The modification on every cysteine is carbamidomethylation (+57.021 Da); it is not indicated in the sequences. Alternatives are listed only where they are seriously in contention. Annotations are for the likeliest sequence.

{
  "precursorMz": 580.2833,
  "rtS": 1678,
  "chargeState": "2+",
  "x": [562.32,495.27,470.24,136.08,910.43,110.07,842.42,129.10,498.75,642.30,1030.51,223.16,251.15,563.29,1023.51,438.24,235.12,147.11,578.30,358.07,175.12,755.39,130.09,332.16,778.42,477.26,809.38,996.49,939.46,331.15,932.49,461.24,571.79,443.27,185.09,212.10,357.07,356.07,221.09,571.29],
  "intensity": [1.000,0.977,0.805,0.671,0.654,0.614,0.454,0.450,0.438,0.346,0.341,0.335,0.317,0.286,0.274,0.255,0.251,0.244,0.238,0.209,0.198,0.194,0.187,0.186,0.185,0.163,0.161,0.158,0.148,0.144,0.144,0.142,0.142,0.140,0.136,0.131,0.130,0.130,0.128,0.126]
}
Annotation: H immonium (110.07); y1-H2O (129.10); y1-NH3 (130.09); Y immonium (136.08); y1 (147.11); internal-PS (185.09); internal-PGG (212.10); b2 (221.09); y9-CH4SO++ (438.24); y9-H2O++ (461.24); y9++ (470.24); y5 (495.27); y10++ (498.75); y6-CH4SO (578.30); y6 (642.30); y7 (755.39); y8-CH4SO (778.42); y8 (842.42); y10-CH4SO (932.49); y10 (996.49)
Best match: YGPSLM(ox)PGGHK
How sure: 0.99
PTMs: oxidation on M6; Formula: C51H78N14O15S; Bond coverage: 7 of 10; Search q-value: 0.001; Protein's organism: Danio rerio; Measured neutral mass: 1158.552 Da; Stretches of unproven order: P7-H10

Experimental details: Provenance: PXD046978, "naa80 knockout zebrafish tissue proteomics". The sample was prepared from Danio rerio. The protease here was trypsin. Acquisition details: instrument Orbitrap Exploris 480, fragmentation HCD.